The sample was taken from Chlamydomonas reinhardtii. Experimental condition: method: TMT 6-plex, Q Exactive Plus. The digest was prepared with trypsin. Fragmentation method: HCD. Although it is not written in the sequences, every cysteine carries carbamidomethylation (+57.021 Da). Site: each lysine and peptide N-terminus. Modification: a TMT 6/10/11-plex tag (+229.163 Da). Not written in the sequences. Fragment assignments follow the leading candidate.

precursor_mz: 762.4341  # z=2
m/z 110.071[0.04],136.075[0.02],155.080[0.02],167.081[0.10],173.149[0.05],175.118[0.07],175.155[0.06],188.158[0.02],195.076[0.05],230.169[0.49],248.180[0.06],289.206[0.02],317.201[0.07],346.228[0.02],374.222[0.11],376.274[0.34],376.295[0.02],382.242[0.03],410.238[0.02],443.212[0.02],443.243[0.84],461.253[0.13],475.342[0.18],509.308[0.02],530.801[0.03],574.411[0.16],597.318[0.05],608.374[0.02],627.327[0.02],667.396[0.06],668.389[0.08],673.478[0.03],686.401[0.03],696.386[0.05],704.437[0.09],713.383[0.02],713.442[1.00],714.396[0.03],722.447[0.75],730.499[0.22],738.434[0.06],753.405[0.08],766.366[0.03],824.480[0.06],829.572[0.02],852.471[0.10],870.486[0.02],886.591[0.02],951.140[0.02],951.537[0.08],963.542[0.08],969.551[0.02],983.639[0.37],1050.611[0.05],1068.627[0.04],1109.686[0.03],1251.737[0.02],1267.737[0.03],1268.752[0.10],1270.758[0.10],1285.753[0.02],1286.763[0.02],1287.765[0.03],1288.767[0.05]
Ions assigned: 376.274 is y1, 475.342 is y2, 574.411 is y3, 673.478 is y4, 730.499 is y5, 829.572 is y6, 886.591 is y7, 983.639 is y8, 317.201 is b1, 374.222 is b2, 1109.686 is y10-H3PO4, 443.243 is b3-H3PO4, 597.318 is b5-H3PO4, 696.386 is b6-H3PO4, 753.405 is b7-H3PO4, 852.471 is b8-H3PO4, 951.537 is b9-H3PO4, 1050.611 is b10-H3PO4, 289.206 is a1, 346.228 is a2, 713.442 is parent-H3PO4++, 155.080 is internal PG, 410.238 is internal PGVGV, 509.308 is internal PGVGVV, 230.169 is cleaved tag
Match: SGS(ph)PGVGVVVK (confidence 99%)
Modified residues: phosphorylation on S3
Calculated monoisotopic mass: 1522.8526 Da
Bonds covered: 10 of 10
Protein's organism: Chlamydomonas reinhardtii